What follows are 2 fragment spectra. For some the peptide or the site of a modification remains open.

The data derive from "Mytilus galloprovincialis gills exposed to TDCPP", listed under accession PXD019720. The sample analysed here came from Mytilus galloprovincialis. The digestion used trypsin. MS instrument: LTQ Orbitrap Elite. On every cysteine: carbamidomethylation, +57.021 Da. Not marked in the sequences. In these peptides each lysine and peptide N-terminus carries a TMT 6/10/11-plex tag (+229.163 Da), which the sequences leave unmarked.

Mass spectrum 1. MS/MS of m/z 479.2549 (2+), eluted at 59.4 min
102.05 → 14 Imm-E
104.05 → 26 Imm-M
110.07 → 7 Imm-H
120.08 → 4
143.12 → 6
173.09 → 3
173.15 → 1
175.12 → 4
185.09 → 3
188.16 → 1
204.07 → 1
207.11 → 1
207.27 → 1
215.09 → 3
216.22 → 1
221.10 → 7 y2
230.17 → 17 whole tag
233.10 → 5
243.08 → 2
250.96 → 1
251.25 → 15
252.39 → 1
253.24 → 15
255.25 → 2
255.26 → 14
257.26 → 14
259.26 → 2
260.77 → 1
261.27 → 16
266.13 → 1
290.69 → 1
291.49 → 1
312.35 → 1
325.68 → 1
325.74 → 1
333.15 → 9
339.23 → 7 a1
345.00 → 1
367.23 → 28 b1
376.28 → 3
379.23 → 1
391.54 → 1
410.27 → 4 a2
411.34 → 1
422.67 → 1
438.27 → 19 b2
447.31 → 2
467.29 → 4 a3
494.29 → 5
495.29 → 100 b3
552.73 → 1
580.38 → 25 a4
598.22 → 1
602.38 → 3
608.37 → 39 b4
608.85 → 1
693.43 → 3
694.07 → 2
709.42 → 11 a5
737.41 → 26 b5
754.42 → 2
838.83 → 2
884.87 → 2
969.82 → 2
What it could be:
* HAGIEMA, probability 0.80

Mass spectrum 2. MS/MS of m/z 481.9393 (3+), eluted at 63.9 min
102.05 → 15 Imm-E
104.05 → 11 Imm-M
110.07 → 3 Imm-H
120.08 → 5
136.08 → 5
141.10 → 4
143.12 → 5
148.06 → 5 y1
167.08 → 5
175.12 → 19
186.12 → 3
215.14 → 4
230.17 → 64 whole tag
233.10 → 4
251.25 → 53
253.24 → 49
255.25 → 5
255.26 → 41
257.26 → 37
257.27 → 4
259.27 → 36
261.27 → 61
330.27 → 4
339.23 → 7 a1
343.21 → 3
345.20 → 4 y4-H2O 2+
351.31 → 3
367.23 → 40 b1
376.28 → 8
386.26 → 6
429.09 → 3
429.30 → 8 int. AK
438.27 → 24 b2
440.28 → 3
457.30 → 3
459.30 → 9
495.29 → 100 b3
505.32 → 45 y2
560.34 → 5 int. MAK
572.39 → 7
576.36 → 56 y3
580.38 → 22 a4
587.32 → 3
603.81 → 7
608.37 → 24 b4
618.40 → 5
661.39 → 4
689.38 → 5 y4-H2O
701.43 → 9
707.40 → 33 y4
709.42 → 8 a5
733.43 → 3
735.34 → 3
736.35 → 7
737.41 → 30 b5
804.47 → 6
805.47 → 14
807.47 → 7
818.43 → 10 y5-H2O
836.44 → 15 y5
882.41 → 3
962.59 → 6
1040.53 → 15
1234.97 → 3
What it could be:
* HAGIEMAKE, probability 0.99
Elemental formula: C57[13C]8H108N14[15N]2O18S; Error: +0.2 ppm; Intensity explained: 52%; Species: Mytilus galloprovincialis; Peptide ends: one end was not made by the enzyme; Residues whose order the peaks leave open: none